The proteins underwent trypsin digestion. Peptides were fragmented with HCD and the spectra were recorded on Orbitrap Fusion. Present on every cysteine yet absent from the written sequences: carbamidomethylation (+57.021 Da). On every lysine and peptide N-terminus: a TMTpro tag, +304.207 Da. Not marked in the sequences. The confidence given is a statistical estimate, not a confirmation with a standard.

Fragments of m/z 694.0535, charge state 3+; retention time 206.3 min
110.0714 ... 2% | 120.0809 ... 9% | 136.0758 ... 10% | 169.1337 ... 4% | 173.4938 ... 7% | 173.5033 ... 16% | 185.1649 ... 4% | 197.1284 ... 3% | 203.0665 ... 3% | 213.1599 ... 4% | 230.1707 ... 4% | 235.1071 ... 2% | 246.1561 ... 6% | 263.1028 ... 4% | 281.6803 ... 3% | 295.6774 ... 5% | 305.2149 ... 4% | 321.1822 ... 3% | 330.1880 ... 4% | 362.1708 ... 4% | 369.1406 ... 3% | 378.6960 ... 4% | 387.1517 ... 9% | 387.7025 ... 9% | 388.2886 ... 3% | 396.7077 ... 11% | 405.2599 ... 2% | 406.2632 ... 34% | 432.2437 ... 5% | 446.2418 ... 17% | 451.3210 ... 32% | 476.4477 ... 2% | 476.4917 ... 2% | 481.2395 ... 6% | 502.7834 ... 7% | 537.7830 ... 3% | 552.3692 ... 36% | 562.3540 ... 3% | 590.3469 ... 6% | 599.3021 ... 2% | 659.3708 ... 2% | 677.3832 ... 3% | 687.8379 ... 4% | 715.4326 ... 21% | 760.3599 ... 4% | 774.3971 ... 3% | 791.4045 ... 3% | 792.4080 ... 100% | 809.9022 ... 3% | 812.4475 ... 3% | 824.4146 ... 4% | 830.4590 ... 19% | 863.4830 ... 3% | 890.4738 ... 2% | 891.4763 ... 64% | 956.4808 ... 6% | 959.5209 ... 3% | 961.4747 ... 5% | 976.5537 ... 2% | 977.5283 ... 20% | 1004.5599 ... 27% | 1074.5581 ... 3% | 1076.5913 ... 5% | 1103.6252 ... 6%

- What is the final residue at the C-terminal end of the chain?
  The residue is lysine (K).

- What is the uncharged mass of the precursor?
  By the relation M = (m/z − 1.00728) × 3, M is 2079.139 Da.

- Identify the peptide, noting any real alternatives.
  TPSSDVLVFDYTK - confident, 99%

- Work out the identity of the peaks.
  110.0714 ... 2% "?" | 120.0809 ... 9% "imm F" | 136.0758 ... 10% "imm Y" | 169.1337 ... 4% "?" | 173.4938 ... 7% "?" | 173.5033 ... 16% "?" | 185.1649 ... 4% "int. VL-CO" | 197.1284 ... 3% "?" | 203.0665 ... 3% "int. SD" | 213.1599 ... 4% "int. VL" | 230.1707 ... 4% "?" | 235.1071 ... 2% "int. FD-CO" | 246.1561 ... 6% "?" | 263.1028 ... 4% "int. FD" | 281.6803 ... 3% "?" | 295.6774 ... 5% "?" | 305.2149 ... 4% "whole tag" | 321.1822 ... 3% "?" | 330.1880 ... 4% "?" | 362.1708 ... 4% "int. VFD" | 369.1406 ... 3% "?" | 378.6960 ... 4% "?" | 387.1517 ... 9% "int. PSSD" | 387.7025 ... 9% "?" | 388.2886 ... 3% "?" | 396.7077 ... 11% "?" | 405.2599 ... 2% "?" | 406.2632 ... 34% "b1" | 432.2437 ... 5% "?" | 446.2418 ... 17% "?" | 451.3210 ... 32% "y1" | 476.4477 ... 2% "?" | 476.4917 ... 2% "?" | 481.2395 ... 6% "?" | 502.7834 ... 7% "?" | 537.7830 ... 3% "?" | 552.3692 ... 36% "y2" | 562.3540 ... 3% "a3" | 590.3469 ... 6% "b3" | 599.3021 ... 2% "int. PSSDVL" | 659.3708 ... 2% "b4-H2O" | 677.3832 ... 3% "b4" | 687.8379 ... 4% "?" | 715.4326 ... 21% "y3" | 760.3599 ... 4% "?" | 774.3971 ... 3% "b5-H2O" | 791.4045 ... 3% "?" | 792.4080 ... 100% "b5" | 809.9022 ... 3% "?" | 812.4475 ... 3% "y4-H2O" | 824.4146 ... 4% "?" | 830.4590 ... 19% "y4" | 863.4830 ... 3% "a6" | 890.4738 ... 2% "?" | 891.4763 ... 64% "b6" | 956.4808 ... 6% "?" | 959.5209 ... 3% "y5-H2O" | 961.4747 ... 5% "?" | 976.5537 ... 2% "?" | 977.5283 ... 20% "y5" | 1004.5599 ... 27% "b7" | 1074.5581 ... 3% "?" | 1076.5913 ... 5% "y6" | 1103.6252 ... 6% "b8"
Probably co-isolated: FNEEHIPDSPFVVPVASPSGDAR (4+), giving 246.1561 y2, 760.3599 y8, 824.4146 b4, 956.4808 y10, 961.4747 b5, 1074.5581 b6